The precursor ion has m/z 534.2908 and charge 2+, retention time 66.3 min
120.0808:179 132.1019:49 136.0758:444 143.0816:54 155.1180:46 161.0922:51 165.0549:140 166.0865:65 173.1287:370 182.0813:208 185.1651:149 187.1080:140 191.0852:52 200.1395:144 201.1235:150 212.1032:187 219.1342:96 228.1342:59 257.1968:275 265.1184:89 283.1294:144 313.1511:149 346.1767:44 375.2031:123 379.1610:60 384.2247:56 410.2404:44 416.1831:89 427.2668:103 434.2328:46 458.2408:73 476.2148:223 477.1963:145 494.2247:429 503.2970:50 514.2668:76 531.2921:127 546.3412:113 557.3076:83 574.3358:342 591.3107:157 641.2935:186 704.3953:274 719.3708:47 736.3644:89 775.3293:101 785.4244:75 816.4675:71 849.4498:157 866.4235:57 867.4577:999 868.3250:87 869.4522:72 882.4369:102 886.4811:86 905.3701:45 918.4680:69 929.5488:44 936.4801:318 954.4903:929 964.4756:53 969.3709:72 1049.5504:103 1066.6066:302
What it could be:
#1 LSYLRESSL [very strong]
Formula: C47H78N12O16; Calculated mass: 1066.5659 Da; Error: +1.1 ppm; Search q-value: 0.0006; Measured neutral mass: 1066.567 Da
Peak assignments: 132.1019 is y1, 136.0758 is Imm-Y, 173.1287 is a2, 201.1235 is b2, 219.1342 is y2, 346.1767 is b3-H2O, 434.2328 is y7 2+, 591.3107 is y5, 704.3953 is y6, 849.4498 is b7, 867.4577 is y7, 918.4680 is b8-H2O, 936.4801 is b8, 954.4903 is y8
Probable second peptide in the scan: AKNLFPNTY (2+), giving 182.0813 is y1, 200.1395 is b2, 283.1294 is y2, 427.2668 is b4, 494.2247 is y4, 574.3358 is b5, 641.2935 is y5, 886.4811 is b8

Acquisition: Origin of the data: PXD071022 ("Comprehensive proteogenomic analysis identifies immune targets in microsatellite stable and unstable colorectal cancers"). The biological material was derived from Homo sapiens. Experimental condition: material: primary tumor tissue (colon); clinical group: colorectal adenocarcinoma; extract: HLA class I peptides (W6/32 immunoprecipitation). The peptides were measured without protease digestion. The instrument used was Orbitrap Ascend.